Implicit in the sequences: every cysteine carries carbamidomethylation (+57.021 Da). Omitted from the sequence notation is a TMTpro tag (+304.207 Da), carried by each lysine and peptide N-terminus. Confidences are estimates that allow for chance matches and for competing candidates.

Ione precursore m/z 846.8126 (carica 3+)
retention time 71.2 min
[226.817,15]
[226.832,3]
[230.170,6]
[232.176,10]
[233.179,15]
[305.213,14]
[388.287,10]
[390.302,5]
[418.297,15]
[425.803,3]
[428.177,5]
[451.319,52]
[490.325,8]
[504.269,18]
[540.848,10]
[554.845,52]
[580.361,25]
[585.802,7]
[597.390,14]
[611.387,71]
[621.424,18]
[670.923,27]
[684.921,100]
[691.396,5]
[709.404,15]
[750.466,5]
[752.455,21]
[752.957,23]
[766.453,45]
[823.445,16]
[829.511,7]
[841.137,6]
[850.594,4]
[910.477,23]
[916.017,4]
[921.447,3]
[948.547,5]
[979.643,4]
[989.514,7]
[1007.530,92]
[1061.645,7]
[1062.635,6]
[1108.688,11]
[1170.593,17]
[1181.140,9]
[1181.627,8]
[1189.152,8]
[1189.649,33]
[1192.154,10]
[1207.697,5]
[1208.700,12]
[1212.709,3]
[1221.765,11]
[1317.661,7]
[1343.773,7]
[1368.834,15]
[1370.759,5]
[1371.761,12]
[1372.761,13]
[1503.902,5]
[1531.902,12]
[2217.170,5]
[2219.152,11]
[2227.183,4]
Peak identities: 305.213 whole tag, 390.302 a1, 418.297 b1, 425.803 b2²⁺, 428.177 int PSNE, 451.319 y1, 490.325 b3²⁺, 504.269 y6²⁺, 554.845 b4²⁺, 580.361 y2, 585.802 y7²⁺, 611.387 b5²⁺, 684.921 b6²⁺, 691.396 y3-H2O, 709.404 y3, 766.453 b7²⁺, 823.445 y4, 841.137 precursor-NH3³⁺, 850.594 b2, 910.477 y5, 979.643 b3, 989.514 y6-H2O, 1007.530 y6, 1108.688 b4, 1170.593 y7, 1221.765 b5, 1317.661 y8, 1368.834 b6, 1503.902 a7, 1531.902 b7
Likeliest peptide: IKEELFYPSNEEK [99%]
PTMs: only the fixed ones
Formula: C98[13C]21H187N19[15N]6O34
Theoretical neutral mass: 2537.4199 Da
Mass error: -1.5 ppm
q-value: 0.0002
Observed mass: 2537.416 Da
Stretches of unproven order: none

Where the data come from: The peptides come from proteins digested with trypsin. Mass spectrometer: Orbitrap Fusion Lumos.